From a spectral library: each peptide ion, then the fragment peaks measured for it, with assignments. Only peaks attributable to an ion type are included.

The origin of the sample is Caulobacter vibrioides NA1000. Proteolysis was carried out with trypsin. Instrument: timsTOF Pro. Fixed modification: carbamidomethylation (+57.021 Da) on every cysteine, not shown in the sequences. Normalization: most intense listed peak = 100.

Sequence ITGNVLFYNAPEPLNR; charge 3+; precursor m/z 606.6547
1) 327.20;4 = int. NVL
2) 363.21;12 = y6(2+)
3) 372.18;4 = int. TGNV
4) 386.20;4 = b4
5) 398.72;5 = y7(2+)
6) 447.23;6 = y8-NH3(2+)
7) 482.27;4 = y4-NH3
8) 499.30;39 = y4
9) 581.32;6 = b6-NH3
10) 598.35;8 = b6
11) 602.30;4 = y10-NH3(2+)
12) 610.34;5 = y5-H2O
13) 628.34;8 = y5
14) 725.39;100 = y6
15) 728.40;5 = b7-NH3
16) 745.42;15 = b7
17) 793.91;5 = y14-NH3(2+)
18) 796.43;15 = y7
19) 908.50;7 = b8
Reliability: 0.99